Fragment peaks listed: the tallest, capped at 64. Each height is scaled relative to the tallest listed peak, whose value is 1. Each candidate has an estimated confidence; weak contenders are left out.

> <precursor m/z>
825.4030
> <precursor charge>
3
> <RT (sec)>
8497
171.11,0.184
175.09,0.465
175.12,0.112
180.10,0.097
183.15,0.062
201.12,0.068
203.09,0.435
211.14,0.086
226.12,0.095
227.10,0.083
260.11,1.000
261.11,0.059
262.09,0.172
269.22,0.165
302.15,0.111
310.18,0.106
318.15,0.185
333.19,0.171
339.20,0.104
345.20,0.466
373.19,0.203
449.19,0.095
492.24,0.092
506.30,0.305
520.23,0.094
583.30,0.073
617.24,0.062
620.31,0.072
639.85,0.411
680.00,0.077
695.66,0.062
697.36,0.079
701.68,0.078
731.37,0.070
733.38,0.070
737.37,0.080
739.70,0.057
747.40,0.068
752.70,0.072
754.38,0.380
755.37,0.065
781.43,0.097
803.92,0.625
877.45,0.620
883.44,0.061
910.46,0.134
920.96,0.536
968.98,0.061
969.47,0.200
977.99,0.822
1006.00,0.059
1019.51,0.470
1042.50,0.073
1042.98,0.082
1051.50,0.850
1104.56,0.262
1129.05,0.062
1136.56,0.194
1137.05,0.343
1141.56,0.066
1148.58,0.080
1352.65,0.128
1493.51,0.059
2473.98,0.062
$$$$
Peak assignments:
ion	m/z
internal-GI	171.11
a2	175.09
y1	175.12
b2	203.09
b3	260.11
internal-M[Oxidation]N	262.09
internal-MGI	302.15
internal-GIM[Oxidation]	318.15
y3	333.19
a4	345.20
b4	373.19
internal-MGIM[Oxidation]	449.19
a5	492.24
b5	520.23
y10++	583.30
b6-NH3	617.24
y6	620.31
y11++	639.85
y12++	697.36
y13++	754.38
y14++	803.92
y15++	877.45
y16++	920.96
y17-H2O++	968.98
y17-NH3++	969.47
y17++	977.99
y18-CH4SO++	1019.51
y18-H2O++	1042.50
y18-NH3++	1042.98
y18++	1051.50
y20-CH4SO++	1104.56
y20++	1136.56
y20++ iso1	1137.05
y10-NH3	1148.58
Match: AMGIM[Oxidation]NSFVNDIFERIASEASR
Match probability: 99%
Lower-ranked matches: none close
PTMs: oxidation on M5
Formula: C105H168N30O35S2
Calculated monoisotopic mass: 2473.1730 Da
Mass error: +5.7 ppm
Matched intensity: 79%
Backbone bonds with an ion: 14 of 21

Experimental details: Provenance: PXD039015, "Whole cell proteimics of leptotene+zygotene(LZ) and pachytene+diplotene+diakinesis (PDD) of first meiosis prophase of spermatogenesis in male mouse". The specimen is from Mus musculus. Proteolysis was carried out with trypsin. Instrument: Q Exactive Plus; fragmentation: HCD.